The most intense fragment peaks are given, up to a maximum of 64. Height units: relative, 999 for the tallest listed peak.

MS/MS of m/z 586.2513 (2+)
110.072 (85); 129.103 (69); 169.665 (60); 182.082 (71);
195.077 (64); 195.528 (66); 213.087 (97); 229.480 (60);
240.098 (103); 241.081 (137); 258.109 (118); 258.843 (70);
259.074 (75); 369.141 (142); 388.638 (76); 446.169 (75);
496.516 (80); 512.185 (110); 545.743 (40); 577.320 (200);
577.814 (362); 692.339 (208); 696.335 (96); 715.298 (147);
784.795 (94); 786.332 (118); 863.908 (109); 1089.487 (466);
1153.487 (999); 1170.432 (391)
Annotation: [(182.082, "y1"), (240.098, "b2-H2O"), (241.081, "b2-NH3"), (258.109, "b2"), (369.141, "b3-NH3"), (696.335, "b6-H2O"), (715.298, "y5"), (786.332, "y6")]
Best hit: QEQAEKEM[+15.9949]Y (near certain, 99%)
Calculated mass: 1170.4863 Da
Mass error: +1.5 ppm
Backbone bonds with an ion: 4 of 8
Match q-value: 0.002
Protein: Deubiquitinating protein VCPIP1 (VCPIP1, Q96JH7)
Residues: 886-894
Measured neutral mass: 1170.488 Da
Residues the ladder does not order: Q1-E2, E5-M8

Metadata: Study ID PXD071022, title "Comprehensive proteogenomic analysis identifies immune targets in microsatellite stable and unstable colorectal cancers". Taxonomy: Homo sapiens. Recorded for this sample: material: primary tumor tissue (sigmoid colon); clinical group: colon adenocarcinoma; extract: HLA class I peptides (W6/32 immunoprecipitation). Undigested sample; no protease applied. The instrument used was Orbitrap Ascend.